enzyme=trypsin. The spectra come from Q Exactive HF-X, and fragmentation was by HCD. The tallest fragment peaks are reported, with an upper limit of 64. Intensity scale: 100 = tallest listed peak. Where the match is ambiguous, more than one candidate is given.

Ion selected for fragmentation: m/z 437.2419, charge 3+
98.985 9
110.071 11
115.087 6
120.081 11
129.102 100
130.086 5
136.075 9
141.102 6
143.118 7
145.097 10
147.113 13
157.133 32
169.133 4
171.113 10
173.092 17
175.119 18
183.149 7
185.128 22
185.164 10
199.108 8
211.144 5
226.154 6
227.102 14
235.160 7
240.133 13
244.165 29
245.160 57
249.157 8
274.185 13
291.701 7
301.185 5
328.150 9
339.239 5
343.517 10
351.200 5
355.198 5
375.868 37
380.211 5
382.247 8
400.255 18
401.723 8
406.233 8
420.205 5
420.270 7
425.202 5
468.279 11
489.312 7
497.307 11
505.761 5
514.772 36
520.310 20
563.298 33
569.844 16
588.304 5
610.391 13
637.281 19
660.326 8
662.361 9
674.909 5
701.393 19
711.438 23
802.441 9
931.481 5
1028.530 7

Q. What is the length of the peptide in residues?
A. It contains 12 residues.

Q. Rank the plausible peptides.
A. IAPPETPDSKVR
How sure: 99%

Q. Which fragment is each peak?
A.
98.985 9 unassigned
110.071 11 unassigned
115.087 6 unassigned
120.081 11 unassigned
129.102 100 unassigned
130.086 5 unassigned
136.075 9 unassigned
141.102 6 unassigned
143.118 7 unassigned
145.097 10 unassigned
147.113 13 unassigned
157.133 32 a2
169.133 4 unassigned
171.113 10 unassigned
173.092 17 unassigned
175.119 18 y1
183.149 7 unassigned
185.128 22 b2
185.164 10 unassigned
199.108 8 unassigned
211.144 5 unassigned
226.154 6 unassigned
227.102 14 unassigned
235.160 7 unassigned
240.133 13 unassigned
244.165 29 unassigned
245.160 57 y4^2+
249.157 8 unassigned
274.185 13 y2
291.701 7 unassigned
301.185 5 unassigned
328.150 9 internal PET
339.239 5 unassigned
343.517 10 y9^3+
351.200 5 y6^2+
355.198 5 unassigned
375.868 37 y10^3+
380.211 5 unassigned
382.247 8 unassigned
400.255 18 unassigned
401.723 8 y7^2+
406.233 8 unassigned
420.205 5 unassigned
420.270 7 unassigned
425.202 5 internal PPET
468.279 11 unassigned
489.312 7 y4
497.307 11 unassigned
505.761 5 y9-18^2+
514.772 36 y9^2+
520.310 20 unassigned
563.298 33 y10^2+
569.844 16 unassigned
588.304 5 unassigned
610.391 13 unassigned
637.281 19 internal PPETPD
660.326 8 unassigned
662.361 9 unassigned
674.909 5 unassigned
701.393 19 y6
711.438 23 unassigned
802.441 9 y7
931.481 5 y8
1028.530 7 y9
Probably mixed in: ATKVPLVAEKPLKEPK (4+, m/z 437.77): 147.11: y1, 173.09: b2, 244.17: y2, 301.19: b3, 400.26: b4, 497.31: b5, 610.39: b6, 711.44: y6